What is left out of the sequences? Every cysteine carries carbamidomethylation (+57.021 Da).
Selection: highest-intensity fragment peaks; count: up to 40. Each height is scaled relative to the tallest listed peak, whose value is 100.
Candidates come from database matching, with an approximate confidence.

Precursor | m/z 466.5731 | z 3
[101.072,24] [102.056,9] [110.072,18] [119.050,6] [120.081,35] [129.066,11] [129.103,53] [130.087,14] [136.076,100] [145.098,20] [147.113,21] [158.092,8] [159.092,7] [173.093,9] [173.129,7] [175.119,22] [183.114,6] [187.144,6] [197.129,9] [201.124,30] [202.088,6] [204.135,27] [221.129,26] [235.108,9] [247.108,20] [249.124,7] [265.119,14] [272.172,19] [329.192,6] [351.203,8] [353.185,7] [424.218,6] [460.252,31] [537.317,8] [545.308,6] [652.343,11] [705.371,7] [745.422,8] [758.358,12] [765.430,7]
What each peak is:
- y1, 175.119
- y4, 460.252
- y1-NH3, 158.092
- immonium Y, 136.076
Matches:
  KTYPVYADPTSR - weak, 60%
  something unlisted - weak, 40%

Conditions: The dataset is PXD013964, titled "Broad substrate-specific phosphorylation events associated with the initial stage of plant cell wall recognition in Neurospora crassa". Species: Neurospora crassa. Experimental condition: strain: FGSC 2489; genotype: wild type; medium: Vogel's salts, pre-grown on 2% sucrose; treatment: D-xylose; dose: 2 mM; time: 2 minute. The digestion used trypsin. MS instrument: Q Exactive.